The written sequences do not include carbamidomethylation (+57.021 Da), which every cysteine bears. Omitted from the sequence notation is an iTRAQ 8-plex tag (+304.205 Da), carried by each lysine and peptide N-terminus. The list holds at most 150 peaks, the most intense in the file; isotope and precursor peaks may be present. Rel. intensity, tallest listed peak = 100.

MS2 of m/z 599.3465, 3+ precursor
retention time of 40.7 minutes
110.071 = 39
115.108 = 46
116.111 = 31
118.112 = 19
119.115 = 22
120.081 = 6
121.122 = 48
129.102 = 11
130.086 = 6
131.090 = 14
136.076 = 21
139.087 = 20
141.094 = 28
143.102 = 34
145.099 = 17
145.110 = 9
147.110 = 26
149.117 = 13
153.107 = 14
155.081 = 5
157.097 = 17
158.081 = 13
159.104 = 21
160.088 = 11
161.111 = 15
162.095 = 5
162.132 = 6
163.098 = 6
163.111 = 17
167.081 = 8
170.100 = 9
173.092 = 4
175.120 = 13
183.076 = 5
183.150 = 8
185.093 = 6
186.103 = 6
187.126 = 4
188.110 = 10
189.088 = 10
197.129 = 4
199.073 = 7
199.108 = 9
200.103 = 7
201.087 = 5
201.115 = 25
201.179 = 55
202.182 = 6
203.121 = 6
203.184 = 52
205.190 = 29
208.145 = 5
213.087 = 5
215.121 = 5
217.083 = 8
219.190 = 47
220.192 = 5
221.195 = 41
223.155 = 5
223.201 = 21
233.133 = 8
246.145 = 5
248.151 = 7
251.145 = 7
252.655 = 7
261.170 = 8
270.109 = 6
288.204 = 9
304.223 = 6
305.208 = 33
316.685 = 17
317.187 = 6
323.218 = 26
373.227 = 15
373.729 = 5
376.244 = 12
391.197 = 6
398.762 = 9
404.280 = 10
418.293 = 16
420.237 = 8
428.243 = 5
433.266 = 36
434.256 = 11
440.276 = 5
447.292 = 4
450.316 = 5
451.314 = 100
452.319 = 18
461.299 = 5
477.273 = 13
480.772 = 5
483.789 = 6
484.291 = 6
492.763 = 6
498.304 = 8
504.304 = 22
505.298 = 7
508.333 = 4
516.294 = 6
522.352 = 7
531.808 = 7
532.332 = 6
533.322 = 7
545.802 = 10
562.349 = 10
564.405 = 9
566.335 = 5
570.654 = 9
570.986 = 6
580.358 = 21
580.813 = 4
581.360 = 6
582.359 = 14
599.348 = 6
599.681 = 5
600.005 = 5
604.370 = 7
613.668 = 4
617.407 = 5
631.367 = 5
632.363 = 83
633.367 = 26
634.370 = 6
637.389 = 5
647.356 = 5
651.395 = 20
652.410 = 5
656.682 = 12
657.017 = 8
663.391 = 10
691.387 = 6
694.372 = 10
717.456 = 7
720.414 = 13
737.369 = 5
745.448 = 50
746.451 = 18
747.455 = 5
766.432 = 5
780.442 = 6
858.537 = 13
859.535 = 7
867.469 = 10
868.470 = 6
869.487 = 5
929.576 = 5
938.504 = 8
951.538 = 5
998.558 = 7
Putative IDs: {"QAQILASEAEK": 0.99}
Error: -6.9 ppm | Cleavages seen: 10 of 10 | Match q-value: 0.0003 | Protein's organism: Sus scrofa
Labelled peaks: [(451.314, "y1"), (580.358, "y2"), (651.395, "y3"), (780.442, "y4"), (867.469, "y5"), (938.504, "y6"), (433.266, "b1"), (504.304, "b2"), (632.363, "b3"), (745.448, "b4"), (858.537, "b5"), (929.576, "b6"), (562.349, "y2-H2O"), (604.370, "a3"), (717.456, "a4"), (599.348, "precursor 3+"), (115.108, "tag reporter"), (116.111, "tag reporter"), (118.112, "tag reporter"), (119.115, "tag reporter"), (121.122, "tag reporter"), (452.319, "y1 M+1"), (581.360, "y2 M+1"), (599.681, "precursor 3+ M+1"), (633.367, "b3 M+1"), (634.370, "b3 M+2"), (746.451, "b4 M+1"), (747.455, "b4 M+2"), (859.535, "b5 M+1"), (868.470, "y5 M+1")]

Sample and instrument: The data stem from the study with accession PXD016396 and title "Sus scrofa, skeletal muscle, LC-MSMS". Source species: Sus scrofa domesticus. Peptides were produced with trypsin as the protease. MS/MS on Orbitrap Fusion, fragmentation by HCD.